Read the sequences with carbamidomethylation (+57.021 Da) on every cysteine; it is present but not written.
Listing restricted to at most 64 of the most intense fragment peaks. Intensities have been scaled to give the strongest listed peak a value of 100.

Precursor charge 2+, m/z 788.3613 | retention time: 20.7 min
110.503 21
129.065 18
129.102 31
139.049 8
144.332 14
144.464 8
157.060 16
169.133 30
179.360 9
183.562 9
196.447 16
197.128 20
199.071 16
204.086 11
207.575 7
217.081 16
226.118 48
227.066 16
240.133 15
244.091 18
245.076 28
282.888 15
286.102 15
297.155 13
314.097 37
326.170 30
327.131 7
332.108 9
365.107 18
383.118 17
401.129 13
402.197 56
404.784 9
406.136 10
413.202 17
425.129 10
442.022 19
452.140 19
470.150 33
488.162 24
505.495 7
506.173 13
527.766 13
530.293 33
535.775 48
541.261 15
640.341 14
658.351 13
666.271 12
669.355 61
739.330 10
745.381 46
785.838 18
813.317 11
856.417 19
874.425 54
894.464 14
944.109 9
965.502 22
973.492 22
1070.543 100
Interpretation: EDSSSPVESQKPQAS 99%
Modified residues: none
Precursor error: +1.3 ppm
Intensity explained: 62%
Bonds covered: 9 of 14
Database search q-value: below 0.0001
Source protein: REST corepressor 1 (RCOR1, A0A671YNV4)
Protein's organism: Sparus aurata
Residues whose order the peaks leave open: E1-D2, P12-S15
Fragment ions:
m/z 169.13: internal-PV-CO
m/z 197.13: internal-PV
m/z 217.08: a2+
m/z 226.12: internal-PQ
m/z 227.07: b2-H2O+
m/z 245.08: b2+
m/z 297.16: internal-PQA
m/z 314.10: b3-H2O+
m/z 326.17: internal-PVE
m/z 332.11: b3+
m/z 401.13: b4-H2O+
m/z 402.20: y4+
m/z 413.20: internal-SPVE
m/z 488.16: b5-H2O+
m/z 506.17: b5+
m/z 530.29: y5+
m/z 535.78: y10++
m/z 541.26: internal-PVESQ
m/z 640.34: y6-H2O+
m/z 658.35: y6+
m/z 669.36: internal-PVESQK
m/z 745.38: y7+
m/z 813.32: b8-H2O+
m/z 856.42: y8-H2O+
m/z 874.43: y8+
m/z 973.49: y9+
m/z 1070.54: y10+

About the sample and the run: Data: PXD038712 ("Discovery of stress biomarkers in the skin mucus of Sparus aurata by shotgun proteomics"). Derived from Sparus aurata. Recorded for this sample: material: skin mucus; treatment: hypoxia. Protease for the digest: trypsin. Instrument of acquisition: Q Exactive.